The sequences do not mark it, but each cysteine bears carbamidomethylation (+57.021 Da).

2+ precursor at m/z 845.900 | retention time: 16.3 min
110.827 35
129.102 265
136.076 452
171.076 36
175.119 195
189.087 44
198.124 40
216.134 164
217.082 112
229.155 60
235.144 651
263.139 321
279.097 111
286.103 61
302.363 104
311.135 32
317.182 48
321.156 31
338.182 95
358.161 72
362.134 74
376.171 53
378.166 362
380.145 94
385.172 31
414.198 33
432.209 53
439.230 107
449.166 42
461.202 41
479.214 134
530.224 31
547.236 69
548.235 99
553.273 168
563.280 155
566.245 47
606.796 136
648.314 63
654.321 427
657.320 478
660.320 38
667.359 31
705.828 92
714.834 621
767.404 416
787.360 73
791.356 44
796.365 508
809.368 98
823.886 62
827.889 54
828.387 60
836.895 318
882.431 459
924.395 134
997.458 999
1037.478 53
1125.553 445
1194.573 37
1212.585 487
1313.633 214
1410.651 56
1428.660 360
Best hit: VYDTSKDDITNTYR [0.99]
Modifications: none
Formula: C72H111N19O28
Calculated mass: 1689.7846 Da
Explained intensity: 90%
Cleavages seen: 13 of 13
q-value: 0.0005
Source protein: ABC transporter substrate-binding protein (JBJ86_14380, A0AAN5T1Y5)
Position in protein: 301-314
Labelled peaks:
110.827 35 ?
129.102 265 ?
136.076 452 Y immonium
171.076 36 internal TS-H2O
175.119 195 y1
189.087 44 internal TS
198.124 40 internal SK-H2O
216.134 164 internal SK
217.082 112 internal DT
229.155 60 ?
235.144 651 a2
263.139 321 b2
279.097 111 internal YD
286.103 61 ?
302.363 104 ?
311.135 32 ?
317.182 48 internal TSK
321.156 31 y2-NH3
338.182 95 y2
358.161 72 ?
362.134 74 internal YDT-H2O
376.171 53 ?
378.166 362 b3
380.145 94 internal YDT
385.172 31 ?
414.198 33 ?
432.209 53 internal DTSK
439.230 107 y3
449.166 42 ?
461.202 41 b4-H2O
479.214 134 b4
530.224 31 ?
547.236 69 ?
548.235 99 b5-H2O
553.273 168 y4
563.280 155 y9^2+
566.245 47 b5
606.796 136 y10^2+
648.314 63 y11-H2O^2+
654.321 427 y5
657.320 478 y11^2+
660.320 38 ?
667.359 31 ?
705.828 92 y12-H2O^2+
714.834 621 y12^2+
767.404 416 y6
787.360 73 y13-H2O^2+
791.356 44 b7-H2O
796.365 508 y13^2+
809.368 98 b7
823.886 62 ?
827.889 54 ?
828.387 60 ?
836.895 318 precursor-H2O^2+
882.431 459 y7
924.395 134 b8
997.458 999 y8
1037.478 53 b9
1125.553 445 y9
1194.573 37 y10-H2O
1212.585 487 y10
1313.633 214 y11
1410.651 56 y12-H2O
1428.660 360 y12

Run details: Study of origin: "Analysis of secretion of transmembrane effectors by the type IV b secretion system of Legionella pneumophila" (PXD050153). Material from Legionella pneumophila was analysed. Protease for the digest: trypsin. Instrument used: Q Exactive. Fragmentation used: HCD.